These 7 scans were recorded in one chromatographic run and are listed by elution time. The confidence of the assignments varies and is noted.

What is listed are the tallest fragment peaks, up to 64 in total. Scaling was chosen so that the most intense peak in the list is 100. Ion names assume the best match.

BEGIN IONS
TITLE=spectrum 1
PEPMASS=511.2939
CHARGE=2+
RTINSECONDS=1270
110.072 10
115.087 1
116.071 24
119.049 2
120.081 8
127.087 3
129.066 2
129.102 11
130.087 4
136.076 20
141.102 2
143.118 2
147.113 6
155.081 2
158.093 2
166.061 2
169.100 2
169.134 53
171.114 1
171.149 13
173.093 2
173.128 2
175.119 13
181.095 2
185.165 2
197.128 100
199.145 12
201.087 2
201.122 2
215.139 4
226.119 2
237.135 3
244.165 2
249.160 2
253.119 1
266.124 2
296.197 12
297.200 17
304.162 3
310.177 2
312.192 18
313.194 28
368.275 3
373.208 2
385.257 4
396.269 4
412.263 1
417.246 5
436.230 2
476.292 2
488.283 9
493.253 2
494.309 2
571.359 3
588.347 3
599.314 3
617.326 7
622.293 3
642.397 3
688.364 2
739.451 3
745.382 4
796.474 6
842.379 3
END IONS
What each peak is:
- y1, 175.119
- y3, 385.257
- y5, 571.359
- y6, 642.397
- y7, 739.451
- y8, 796.474
- b1, 155.081
- b2, 226.119
- y1-NH3, 158.093
- a1, 127.087
ID: [Delta:H(2)C(2)]-QAGPASVPLR [40%]

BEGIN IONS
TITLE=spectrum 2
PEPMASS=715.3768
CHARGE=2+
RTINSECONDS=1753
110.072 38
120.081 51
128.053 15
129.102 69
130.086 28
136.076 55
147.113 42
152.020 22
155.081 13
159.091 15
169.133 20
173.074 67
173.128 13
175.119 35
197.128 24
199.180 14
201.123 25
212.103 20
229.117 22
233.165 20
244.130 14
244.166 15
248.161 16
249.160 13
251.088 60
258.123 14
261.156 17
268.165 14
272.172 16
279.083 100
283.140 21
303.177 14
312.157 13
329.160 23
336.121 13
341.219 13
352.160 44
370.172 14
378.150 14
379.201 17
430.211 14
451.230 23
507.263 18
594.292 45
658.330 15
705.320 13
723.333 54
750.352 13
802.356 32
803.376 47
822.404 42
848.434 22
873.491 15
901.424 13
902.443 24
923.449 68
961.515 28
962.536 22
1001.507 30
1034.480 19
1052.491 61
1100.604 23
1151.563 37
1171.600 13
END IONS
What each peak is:
- y1, 147.113
- y2, 261.156
- y8, 848.434
- y9, 961.515
- b2, 155.081
- b3, 283.140
- b4, 370.172
- y1-H2O, 129.102
- y1-NH3, 130.086
- y2-NH3, 244.130
- y13-NH3++, 658.330
- b4-H2O, 352.160
- b5-H2O, 451.230
ID: [Delta:H(2)C(2)]-AGQSVIGLQMGTNK [85%]
Mods: an acetaldehyde adduct on the N-terminus; Explained intensity: 20%; Bonds covered: 7 of 13

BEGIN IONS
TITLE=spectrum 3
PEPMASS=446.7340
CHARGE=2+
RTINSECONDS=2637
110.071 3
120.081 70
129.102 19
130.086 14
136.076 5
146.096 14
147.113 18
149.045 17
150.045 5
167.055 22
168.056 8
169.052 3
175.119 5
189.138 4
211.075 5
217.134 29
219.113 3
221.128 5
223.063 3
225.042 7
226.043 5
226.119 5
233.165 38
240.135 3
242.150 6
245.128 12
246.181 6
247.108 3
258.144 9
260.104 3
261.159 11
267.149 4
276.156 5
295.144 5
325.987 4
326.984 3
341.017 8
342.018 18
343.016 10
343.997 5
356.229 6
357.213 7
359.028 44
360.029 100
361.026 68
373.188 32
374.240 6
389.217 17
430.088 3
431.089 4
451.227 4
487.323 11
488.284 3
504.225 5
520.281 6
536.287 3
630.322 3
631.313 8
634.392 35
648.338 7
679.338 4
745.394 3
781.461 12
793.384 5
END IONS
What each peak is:
- y1, 147.113
- y2, 276.156
- y4, 520.281
- y5, 648.338
- b2, 245.128
- b3, 373.188
- b4, 504.225
- y1-H2O, 129.102
- y1-NH3, 130.086
- y2-H2O, 258.144
- y5-H2O, 630.322
- y5-NH3, 631.313
- a1, 146.096
- a2, 217.134
- imm. F, 120.081
ID: [Delta:H(2)C(2)]-FAQMLEK [75%]

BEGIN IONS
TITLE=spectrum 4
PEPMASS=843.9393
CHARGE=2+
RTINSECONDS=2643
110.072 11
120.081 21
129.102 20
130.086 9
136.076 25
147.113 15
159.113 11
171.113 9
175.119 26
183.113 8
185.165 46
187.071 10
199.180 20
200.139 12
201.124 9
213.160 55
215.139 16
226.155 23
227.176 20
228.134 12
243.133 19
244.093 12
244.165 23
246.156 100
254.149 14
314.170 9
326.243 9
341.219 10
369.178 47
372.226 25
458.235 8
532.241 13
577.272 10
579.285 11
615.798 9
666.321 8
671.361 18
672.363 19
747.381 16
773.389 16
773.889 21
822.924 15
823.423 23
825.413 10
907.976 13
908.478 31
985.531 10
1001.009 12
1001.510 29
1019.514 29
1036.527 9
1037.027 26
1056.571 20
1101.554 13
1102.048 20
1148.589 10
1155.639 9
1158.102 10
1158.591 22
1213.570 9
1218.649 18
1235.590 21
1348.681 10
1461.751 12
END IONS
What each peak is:
- y1, 147.113
- y9, 985.531
- y10, 1056.571
- y11, 1155.639
- b2, 254.149
- b3, 369.178
- b4, 532.241
- y1-H2O, 129.102
- y1-NH3, 130.086
- a2, 226.155
- imm. H, 110.072
- imm. Y, 136.076
ID: [Delta:H(2)C(2)]-NLDYVATSIHEAVTK [35%]

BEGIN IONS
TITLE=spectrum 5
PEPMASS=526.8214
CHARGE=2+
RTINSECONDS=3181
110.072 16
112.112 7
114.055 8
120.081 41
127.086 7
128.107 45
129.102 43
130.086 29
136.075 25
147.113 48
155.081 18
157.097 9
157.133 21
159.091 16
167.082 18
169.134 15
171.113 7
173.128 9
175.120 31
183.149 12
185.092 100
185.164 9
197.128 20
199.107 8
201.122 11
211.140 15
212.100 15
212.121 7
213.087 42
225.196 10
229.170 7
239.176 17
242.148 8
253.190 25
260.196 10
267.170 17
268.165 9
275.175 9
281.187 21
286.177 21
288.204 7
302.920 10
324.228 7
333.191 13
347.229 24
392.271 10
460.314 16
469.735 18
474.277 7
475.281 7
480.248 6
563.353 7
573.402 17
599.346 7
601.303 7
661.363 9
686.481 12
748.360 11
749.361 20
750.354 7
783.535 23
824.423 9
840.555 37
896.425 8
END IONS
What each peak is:
- y1, 147.113
- y2, 260.196
- y3, 347.229
- y4, 460.314
- y5, 573.402
- y6, 686.481
- y7, 783.535
- y7++, 392.271
- y8, 840.555
- b2, 213.087
- b5, 480.248
- y1-H2O, 129.102
- y1-NH3, 130.086
- a1, 114.055
- a2, 185.092
- int GPL, 268.165
- int PLL, 324.228
ID: [Delta:H(2)C(2)]-DAGPLLISLK [85%]
Mods: an acetaldehyde adduct on the N-terminus; Explained intensity: 40%; Bonds covered: 8 of 9

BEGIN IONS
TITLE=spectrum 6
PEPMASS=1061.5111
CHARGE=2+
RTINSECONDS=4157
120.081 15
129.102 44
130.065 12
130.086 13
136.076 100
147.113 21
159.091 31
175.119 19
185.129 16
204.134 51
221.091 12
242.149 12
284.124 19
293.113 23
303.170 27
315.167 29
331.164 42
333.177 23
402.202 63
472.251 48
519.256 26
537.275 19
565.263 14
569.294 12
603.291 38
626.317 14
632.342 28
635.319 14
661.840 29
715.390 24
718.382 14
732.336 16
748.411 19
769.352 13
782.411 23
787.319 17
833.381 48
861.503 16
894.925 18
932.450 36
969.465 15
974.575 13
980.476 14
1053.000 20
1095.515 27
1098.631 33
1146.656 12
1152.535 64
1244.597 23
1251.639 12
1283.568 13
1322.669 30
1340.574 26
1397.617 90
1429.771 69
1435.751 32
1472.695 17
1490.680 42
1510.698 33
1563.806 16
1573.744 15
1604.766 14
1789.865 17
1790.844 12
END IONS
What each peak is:
- y1, 147.113
- y2, 204.134
- y3, 333.177
- y4, 519.256
- y5, 632.342
- y6, 769.352
- y8, 969.465
- y10, 1244.597
- y12, 1472.695
- y13, 1573.744
- y15++, 894.925
- b2, 221.091
- b13, 1490.680
- y1-H2O, 129.102
- y1-NH3, 130.086
- y3-H2O, 315.167
- p-NH3++, 1053.000
- imm. F, 120.081
- imm. Y, 136.076
- imm. W, 159.091
ID: YGINTTDIFQTVDLWEGK plus a sodium ion in place of a proton (+21.982 Da), site not determined [90%]

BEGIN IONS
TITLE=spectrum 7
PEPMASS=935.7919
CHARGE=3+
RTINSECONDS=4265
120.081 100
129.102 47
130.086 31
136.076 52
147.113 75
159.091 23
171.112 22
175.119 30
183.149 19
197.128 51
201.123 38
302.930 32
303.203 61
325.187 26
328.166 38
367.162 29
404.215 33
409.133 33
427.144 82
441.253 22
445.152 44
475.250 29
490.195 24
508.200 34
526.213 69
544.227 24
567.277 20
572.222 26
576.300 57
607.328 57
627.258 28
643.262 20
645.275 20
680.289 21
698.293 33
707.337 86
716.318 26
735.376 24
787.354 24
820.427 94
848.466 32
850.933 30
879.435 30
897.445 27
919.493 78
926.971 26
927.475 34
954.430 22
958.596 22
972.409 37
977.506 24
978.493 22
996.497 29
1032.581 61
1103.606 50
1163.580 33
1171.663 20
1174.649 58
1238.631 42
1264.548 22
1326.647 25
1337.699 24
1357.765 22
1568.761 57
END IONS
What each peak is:
- y1, 175.119
- y5, 607.328
- y6, 735.376
- y7, 848.466
- y8, 977.506
- y9, 1163.580
- y10, 1326.647
- b5, 508.200
- b5-H2O, 490.195
- imm. F, 120.081
- imm. Y, 136.076
- imm. W, 159.091
ID: [Acetyl]-ASYSGVSLFSNPVQYWEIQPSTFR [35%]

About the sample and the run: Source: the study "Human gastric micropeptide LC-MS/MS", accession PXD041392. The origin of the sample is Homo sapiens. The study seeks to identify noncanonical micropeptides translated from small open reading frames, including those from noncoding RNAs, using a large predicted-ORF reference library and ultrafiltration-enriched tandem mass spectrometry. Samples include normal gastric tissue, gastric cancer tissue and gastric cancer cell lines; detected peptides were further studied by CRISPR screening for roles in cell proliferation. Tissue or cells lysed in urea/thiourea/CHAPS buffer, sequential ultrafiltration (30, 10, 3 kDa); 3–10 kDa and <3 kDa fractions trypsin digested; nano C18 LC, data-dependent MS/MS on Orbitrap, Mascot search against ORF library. Enzyme: trypsin. Peptides were fragmented with HCD and the spectra were recorded on Orbitrap Fusion Lumos.